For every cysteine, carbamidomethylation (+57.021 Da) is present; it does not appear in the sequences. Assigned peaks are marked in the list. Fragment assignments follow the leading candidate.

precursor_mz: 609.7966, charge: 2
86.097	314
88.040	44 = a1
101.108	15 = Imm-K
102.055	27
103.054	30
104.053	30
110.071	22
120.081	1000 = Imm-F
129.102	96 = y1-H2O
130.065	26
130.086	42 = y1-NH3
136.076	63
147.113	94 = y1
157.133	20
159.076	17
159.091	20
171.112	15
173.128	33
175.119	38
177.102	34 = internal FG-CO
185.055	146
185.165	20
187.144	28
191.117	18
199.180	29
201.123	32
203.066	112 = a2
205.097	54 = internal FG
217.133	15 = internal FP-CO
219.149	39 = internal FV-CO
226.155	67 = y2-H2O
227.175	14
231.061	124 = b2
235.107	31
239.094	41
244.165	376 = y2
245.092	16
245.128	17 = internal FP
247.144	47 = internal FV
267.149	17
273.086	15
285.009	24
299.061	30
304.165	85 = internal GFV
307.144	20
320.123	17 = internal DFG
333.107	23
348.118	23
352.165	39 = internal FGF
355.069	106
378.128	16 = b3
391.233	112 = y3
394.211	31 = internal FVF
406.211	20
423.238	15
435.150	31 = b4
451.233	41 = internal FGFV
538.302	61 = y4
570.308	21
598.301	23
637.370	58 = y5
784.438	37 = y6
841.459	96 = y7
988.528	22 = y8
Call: DDFGFVFFPK
Chance of being right: 0.99
Calculated mass: 1217.5757 Da
Error: +2.4 ppm
Share of listed intensity explained: 67%
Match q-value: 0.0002
From protein: Extracellular solute-binding protein family 1 (Cthe_1046, A3DE99)
Protein positions: 315-324
Species: Acetivibrio thermocellus
Order not fixed by the main ion series: none

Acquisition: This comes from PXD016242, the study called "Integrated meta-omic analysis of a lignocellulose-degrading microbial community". Conditions of this sample: organism: SEM1b microbial consortium (Ruminiclostridium thermocellum, Coprothermobacter proteolyticus, Methanothermobacter thermautotrophicus and others); material: cells from culture; medium: spruce cellulose medium; time: 18 h. Protein cleavage by trypsin. Mass spectrometer: Q Exactive. Fragmentation method: HCD.